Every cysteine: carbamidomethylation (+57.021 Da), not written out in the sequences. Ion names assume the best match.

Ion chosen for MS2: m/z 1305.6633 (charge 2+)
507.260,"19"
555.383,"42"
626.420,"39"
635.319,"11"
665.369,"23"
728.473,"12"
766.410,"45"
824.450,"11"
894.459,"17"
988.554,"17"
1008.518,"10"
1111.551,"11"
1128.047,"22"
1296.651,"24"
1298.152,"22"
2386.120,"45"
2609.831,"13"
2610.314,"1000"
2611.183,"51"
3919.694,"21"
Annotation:
y5 555.38
y6 +A 626.42
y21^2 1111.55
b5 665.37
b6 +T 766.41
b8 +GA 894.46
b9 +N 1008.52
parent-H2O^2 1296.65
parent 2610.31
Match: LFQYITGANEGGIQMEMTAPVLVK
Match confidence: highly likely
Competing matches: -
PTMs: none
Elemental formula: C117H188N28O35S2
Precursor error: -4.3 ppm
Share of listed intensity explained: 83%
Bond coverage: 7 of 23
Precursor neutral mass: 2609.312 Da

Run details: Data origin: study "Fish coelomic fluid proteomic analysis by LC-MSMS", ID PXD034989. Enzyme: trypsin. Mass spectrometer used: timsTOF Pro.